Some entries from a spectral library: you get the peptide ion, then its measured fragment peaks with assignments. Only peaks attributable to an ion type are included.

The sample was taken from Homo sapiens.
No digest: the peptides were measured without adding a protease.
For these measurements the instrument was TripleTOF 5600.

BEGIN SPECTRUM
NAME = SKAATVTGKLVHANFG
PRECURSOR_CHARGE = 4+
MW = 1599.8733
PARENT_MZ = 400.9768
460.272 = 100 b14^3
1378.813 = 84 b14
1600.894 = 84 precursor
216.138 = 44 b2
269.162 = 42 b3-H2O
441.246 = 37 b5-H2O
287.175 = 36 b3
1043.572 = 36 y10
323.151 = 29 int HAN
459.257 = 28 b5
509.295 = 21 b15^3
358.214 = 21 b4
199.111 = 20 b2-NH3
1193.721 = 19 b12
198.125 = 18 b2-H2O
528.219 = 14 y5-NH3
END SPECTRUM
P(correct): 0.99

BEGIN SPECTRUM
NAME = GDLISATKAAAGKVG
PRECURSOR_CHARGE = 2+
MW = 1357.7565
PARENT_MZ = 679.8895
1358.772 = 100 precursor
286.144 = 99 b3
786.444 = 40 b8
258.147 = 39 a3
960.547 = 36 y11
928.520 = 27 b10
1056.568 = 24 b12
857.479 = 23 b9
431.267 = 20 y5
999.570 = 20 b11
942.569 = 18 y11-H2O
802.477 = 16 y9
END SPECTRUM
P(correct): 0.99

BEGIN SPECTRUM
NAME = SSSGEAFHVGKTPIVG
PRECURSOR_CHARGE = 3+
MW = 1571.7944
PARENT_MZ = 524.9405
1398.733 = 100 b14
1572.805 = 74 precursor
699.885 = 40 y14^2
147.080 = 40 a2
1380.741 = 35 b14-H2O
1311.709 = 34 y13
175.075 = 27 b2
183.153 = 18 int PI-CO
211.148 = 15 int PI
671.410 = 14 y7
1485.776 = 13 y15
907.542 = 12 y9
770.485 = 12 y8
385.240 = 11 y4
285.137 = 11 int FH
244.096 = 11 b3-H2O
356.175 = 10 int AFH
274.105 = 9 int SGE
1125.649 = 8 y11
237.138 = 8 int HV
345.144 = 8 int SGEA
209.141 = 7 int HV-CO
596.381 = 7 y6-H2O
157.064 = 7 b2-H2O
258.111 = 7 int GEA
201.092 = 7 int EA
1236.687 = 6 y12-H2O
175.107 = 6 y2
1254.702 = 6 y12
187.074 = 5 int GE
384.205 = 5 int FHV
310.213 = 5 int PIV
END SPECTRUM
P(correct): 0.99

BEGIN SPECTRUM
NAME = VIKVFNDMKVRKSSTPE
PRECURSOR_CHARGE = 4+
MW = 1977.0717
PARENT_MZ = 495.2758
245.116 = 100 y2
1765.936 = 98 y15
185.168 = 57 a2
1733.978 = 54 b15
1637.838 = 51 y14
1879.016 = 35 y16
1538.774 = 30 y13
1747.905 = 25 y15-H2O
227.106 = 23 y2-H2O
1162.631 = 23 y10
1831.036 = 22 b16
1715.975 = 18 b15-H2O
377.149 = 18 int FND
1277.664 = 17 y11
816.470 = 17 b7
213.162 = 16 b2
1391.689 = 16 y12
1813.034 = 13 b16-H2O
1803.049 = 12 a16
242.189 = 11 int IK
1619.819 = 11 y14-H2O
440.326 = 11 b4
341.256 = 10 b3
262.121 = 8 int FN
END SPECTRUM
P(correct): 0.99